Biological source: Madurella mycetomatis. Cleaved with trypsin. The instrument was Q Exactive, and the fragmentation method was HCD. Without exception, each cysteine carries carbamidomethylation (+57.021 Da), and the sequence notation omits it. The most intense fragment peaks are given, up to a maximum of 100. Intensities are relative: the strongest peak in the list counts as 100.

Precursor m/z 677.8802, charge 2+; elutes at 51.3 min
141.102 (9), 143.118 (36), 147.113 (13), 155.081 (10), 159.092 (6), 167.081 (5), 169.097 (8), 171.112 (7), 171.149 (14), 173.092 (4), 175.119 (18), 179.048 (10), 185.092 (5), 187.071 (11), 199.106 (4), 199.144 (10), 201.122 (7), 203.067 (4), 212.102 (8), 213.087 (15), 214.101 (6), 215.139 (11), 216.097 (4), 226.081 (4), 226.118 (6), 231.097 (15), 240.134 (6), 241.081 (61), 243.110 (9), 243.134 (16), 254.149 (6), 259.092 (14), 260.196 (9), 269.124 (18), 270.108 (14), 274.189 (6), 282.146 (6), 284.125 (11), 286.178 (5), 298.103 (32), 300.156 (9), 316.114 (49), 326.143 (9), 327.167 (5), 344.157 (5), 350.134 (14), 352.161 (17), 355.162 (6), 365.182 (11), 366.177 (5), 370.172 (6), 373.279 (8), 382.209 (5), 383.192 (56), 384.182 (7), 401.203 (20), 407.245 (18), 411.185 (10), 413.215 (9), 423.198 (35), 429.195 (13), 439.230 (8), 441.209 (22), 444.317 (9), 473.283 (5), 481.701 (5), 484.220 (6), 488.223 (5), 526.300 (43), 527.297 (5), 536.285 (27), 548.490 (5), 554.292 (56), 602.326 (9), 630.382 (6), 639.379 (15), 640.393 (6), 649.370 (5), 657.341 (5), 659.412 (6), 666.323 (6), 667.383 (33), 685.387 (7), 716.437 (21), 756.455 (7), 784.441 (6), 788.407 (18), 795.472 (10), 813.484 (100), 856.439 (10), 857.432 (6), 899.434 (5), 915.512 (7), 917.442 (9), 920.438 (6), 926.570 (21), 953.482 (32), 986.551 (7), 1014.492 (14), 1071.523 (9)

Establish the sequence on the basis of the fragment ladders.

The precursor m/z of 677.8802 at charge 2+ translates to a neutral mass of 1353.746 Da.

With water plus a proton (19.018) as the starting point, the y ladder from the C-terminus reads:
y1 147.113: +128.095 = K
y2 260.196: +113.083 = L/I
y3 373.279: +113.083 = L/I
y4 444.317: +71.038 = A
y(n) 659.412: +215.095 = maybe N + T, or Q + S; order not shown
y(n) 716.437: +57.025 = G
y(n) 813.484: +97.047 = P
y(n) 926.570: +113.086 = L/I
Taking the last y ion from MH+ leaves 428.18 = an open gap

The b series goes from the N-terminus, and its starting value is a proton (1.007):
b2 259.092: +258.085 = possibly E + E
b3 316.114: +57.022 = G
b4 429.195: +113.081 = L/I

Putting the steps together: [gap 258.085]GLLPG[gap 215.095]ALLK. This is not a full sequence. I and L are not distinguished.

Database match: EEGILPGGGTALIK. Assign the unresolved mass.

Gap 258.085 -> EE (258.085)
Gap 215.095 -> GGT (215.091)
Peptide mass: 1353.750 Da (calculated).

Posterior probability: 99%
Ion assignments: 147.113 -> y1, 260.196 -> y2, 373.279 -> y3, 444.317 -> y4, 659.412 -> y7, 716.437 -> y8, 813.484 -> y9, 407.245 -> y9++, 926.570 -> y10, 259.092 -> b2, 316.114 -> b3, 429.195 -> b4, 795.472 -> y9-H2O, 241.081 -> b2-H2O, 298.103 -> b3-H2O, 411.185 -> b4-H2O, 231.097 -> a2, 401.203 -> a4, 212.102 -> PGG internal, 216.097 -> GGT internal, 269.124 -> PGGG internal, 282.146 -> EGI-H2O internal, 286.178 -> TAL internal, 300.156 -> EGI internal, 370.172 -> PGGGT internal, 441.209 -> PGGGTA internal